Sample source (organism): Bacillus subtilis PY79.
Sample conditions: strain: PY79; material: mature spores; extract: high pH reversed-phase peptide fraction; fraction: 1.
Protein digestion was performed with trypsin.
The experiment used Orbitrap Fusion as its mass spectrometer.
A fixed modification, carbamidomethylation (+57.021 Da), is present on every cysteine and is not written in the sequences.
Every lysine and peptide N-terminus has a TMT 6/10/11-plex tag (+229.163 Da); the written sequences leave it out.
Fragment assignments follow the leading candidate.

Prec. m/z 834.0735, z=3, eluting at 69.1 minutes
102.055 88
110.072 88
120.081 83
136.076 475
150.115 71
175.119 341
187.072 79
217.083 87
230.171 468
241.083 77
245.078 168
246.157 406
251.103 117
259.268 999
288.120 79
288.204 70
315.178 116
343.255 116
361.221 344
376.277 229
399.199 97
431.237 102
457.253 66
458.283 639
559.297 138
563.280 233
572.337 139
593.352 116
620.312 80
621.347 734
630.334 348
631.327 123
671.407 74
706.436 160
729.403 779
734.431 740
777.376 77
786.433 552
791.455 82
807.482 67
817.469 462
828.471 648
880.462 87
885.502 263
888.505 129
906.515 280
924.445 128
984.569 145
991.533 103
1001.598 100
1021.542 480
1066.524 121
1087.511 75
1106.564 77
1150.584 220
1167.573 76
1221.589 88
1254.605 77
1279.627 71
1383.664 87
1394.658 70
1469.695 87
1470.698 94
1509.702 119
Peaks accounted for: y1 +R 175.119, y2 +A 246.157, y4 +AN 431.237, y5 +Q 559.297, y6 +A 630.334, y7 +V 729.403, y8 +V 828.471, y9 +Y 991.533, y10 +N[Deamidated] 1106.564, y11 +D 1221.589, b1 +I 343.255, b2 +D 458.283, b3 +Y 621.347, b4 +L 734.431, b6 +TA 906.515, b7 +D 1021.542, b8 +E 1150.584, b9 +E 1279.627, b10 +D 1394.658, b5-H2O 817.469, b6-H2O 888.505, a3 593.352, a4 706.436, internal AD 187.072, internal DE-CO 217.083, internal DE 245.078, internal TAD 288.120, immonium E 102.055, immonium Y 136.076, intact tag 230.171
Best hit: IDYLTADEEDN[Deamidated]YVVAQANAR
Assignment confidence: 99%
Formula: C105[13C]4H167N26[15N]O40; Monoisotopic mass: 2499.1968 Da; Precursor mass error: +0.7 ppm; Cleavages seen: 17 of 19; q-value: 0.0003; From protein: DNA-directed RNA polymerase subunit beta (rpoB, P37870); Neutral mass: 2499.199 Da; Stretches of unproven order: T5-A6, A17-N18